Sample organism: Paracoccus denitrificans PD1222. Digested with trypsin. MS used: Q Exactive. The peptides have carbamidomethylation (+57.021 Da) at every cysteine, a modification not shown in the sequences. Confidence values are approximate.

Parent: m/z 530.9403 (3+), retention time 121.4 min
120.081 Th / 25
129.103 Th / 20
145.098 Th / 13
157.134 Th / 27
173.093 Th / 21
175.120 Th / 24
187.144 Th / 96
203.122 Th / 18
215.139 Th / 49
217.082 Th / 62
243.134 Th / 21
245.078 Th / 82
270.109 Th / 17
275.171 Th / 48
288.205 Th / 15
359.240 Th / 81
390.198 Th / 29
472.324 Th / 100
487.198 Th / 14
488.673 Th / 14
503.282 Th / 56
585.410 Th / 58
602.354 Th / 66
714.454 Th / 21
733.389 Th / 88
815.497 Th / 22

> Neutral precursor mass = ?
The value is 1589.799 Da, the product of (m/z − 1.00728) and 3.

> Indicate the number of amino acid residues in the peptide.
It has 14 residues.

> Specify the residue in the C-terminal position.
It is arginine (R).

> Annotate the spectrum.
472.32 (y4+), 245.08 (b2+), 359.24 (y3+), 217.08 (a2+), 585.41 (y5+), 175.12 (y1+), 815.50 (y7+), 243.13 (int EL), 714.45 (y6+), 288.21 (y2+), 487.20 (b4+)

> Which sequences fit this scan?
{"DELEASMTELLALR": 0.99}
Probably mixed in: TLTAVDAAIMVIDGAK, charge 3, m/z 530.29; its peaks: 215.14 (b2+), 275.17 (y3+), 390.20 (y4+), 503.28 (y5+), 602.35 (y6+), 733.39 (y7+)